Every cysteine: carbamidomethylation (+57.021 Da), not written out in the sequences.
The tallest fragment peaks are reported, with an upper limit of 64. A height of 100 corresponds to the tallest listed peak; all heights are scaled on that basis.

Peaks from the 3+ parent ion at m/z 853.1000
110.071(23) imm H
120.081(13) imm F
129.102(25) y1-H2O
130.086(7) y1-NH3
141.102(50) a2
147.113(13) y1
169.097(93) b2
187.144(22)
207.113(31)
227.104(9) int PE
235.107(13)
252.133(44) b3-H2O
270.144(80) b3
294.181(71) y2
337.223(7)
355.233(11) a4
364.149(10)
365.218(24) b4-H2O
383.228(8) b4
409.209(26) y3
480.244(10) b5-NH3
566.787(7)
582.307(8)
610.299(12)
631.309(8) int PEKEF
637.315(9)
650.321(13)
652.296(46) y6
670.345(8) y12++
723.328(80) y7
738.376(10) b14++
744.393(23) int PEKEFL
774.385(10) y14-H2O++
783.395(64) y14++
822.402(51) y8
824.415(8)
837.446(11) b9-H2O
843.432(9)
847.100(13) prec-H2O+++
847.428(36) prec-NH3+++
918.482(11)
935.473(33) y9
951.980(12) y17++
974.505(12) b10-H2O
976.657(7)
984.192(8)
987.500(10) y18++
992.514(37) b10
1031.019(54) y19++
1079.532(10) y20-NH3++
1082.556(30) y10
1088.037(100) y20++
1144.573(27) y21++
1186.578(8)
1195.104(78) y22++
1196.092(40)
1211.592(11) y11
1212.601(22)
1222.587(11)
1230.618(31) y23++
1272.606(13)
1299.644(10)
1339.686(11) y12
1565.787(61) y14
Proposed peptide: PATINSASLHPEKEFLVAGGEDFK
Match probability: 0.99
Mods: none | Molecular formula: C115H177N29O37 | Monoisotopic mass: 2556.2860 Da | Explained intensity: 83% | Source protein: Serine-threonine kinase receptor-associated protein (STRAP, Q9Y3F4) | Position in protein: 223-246 | Species: Homo sapiens

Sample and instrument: Sample from Homo sapiens. Acquired with HCD fragmentation.